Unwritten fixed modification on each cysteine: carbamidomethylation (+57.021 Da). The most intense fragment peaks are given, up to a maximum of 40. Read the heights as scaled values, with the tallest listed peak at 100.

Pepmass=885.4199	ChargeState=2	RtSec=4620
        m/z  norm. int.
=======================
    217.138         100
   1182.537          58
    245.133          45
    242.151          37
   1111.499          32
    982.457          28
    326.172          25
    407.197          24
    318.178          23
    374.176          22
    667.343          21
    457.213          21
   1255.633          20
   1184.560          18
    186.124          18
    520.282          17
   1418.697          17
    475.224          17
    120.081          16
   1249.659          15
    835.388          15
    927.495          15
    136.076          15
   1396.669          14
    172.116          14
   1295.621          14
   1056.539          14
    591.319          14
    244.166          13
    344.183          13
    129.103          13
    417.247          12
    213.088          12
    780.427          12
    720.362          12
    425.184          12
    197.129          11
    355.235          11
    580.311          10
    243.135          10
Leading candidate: MLETLAEFDEALMEK - 99%
PTMs: none
Molecular formula: C77H124N16O27S2
Theoretical neutral mass: 1768.8263 Da
Precursor error: -0.6 ppm
Explained intensity: 61%
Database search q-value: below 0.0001
Order not shown by the fragments: M1-L2, M13-K15
Marked peaks:
  120.081 imm. F
  129.103 y1-H2O
  217.138 a2
  243.135 internal LE
  245.133 b2
  326.172 internal LET-H2O
  344.183 internal LET
  374.176 b3
  407.197 y3
  457.213 b4-H2O
  475.224 b4
  520.282 y4
  591.319 y5
  720.362 y6
  835.388 y7
  982.457 y8
  1111.499 y9
  1182.537 y10
  1295.621 y11
  1396.669 y12

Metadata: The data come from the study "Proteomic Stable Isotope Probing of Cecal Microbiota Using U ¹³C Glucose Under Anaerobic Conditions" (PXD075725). The peptides come from proteins digested with trypsin. Instrument: Orbitrap Fusion Lumos, HCD.